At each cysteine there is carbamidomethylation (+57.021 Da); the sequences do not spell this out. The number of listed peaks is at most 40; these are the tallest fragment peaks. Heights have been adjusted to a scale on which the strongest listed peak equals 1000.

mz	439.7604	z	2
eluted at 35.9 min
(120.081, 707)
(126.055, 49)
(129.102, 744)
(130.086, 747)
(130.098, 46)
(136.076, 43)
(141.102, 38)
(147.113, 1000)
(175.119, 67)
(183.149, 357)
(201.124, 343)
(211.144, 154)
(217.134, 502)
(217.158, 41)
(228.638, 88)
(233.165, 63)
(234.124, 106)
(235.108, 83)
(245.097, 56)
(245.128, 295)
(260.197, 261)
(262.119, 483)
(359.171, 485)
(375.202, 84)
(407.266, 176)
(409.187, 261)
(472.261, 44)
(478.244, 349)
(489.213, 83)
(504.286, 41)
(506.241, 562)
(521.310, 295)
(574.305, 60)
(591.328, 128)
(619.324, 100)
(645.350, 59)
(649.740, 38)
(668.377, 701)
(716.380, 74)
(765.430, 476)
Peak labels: 147.113 -> y1; 260.197 -> y2; 407.266 -> y3; 521.310 -> y4; 668.377 -> y5; 765.430 -> y6; 211.144 -> b2; 472.261 -> b4; 619.324 -> b5; 129.102 -> y1-H2O; 130.086 -> y1-NH3; 504.286 -> y4-NH3; 183.149 -> a2; 591.328 -> a5; 217.134 -> int(PF-CO); 234.124 -> int(FN-CO); 245.128 -> int(PF); 262.119 -> int(FN); 359.171 -> int(PFN); 375.202 -> int(NFI); 409.187 -> int(FNF); 506.241 -> int(PFNF); 120.081 -> imm. F
Candidate sequences:
#1 LPFNFIK, almost certain, 99%
Modified residues: none
Theoretical neutral mass: 877.5062 Da
Explained intensity: 85%
Cleavages seen: 6 of 6
Residues the ladder does not order: none

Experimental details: Protease for the digest: trypsin. Instrument: Q Exactive HF (fragmentation by HCD).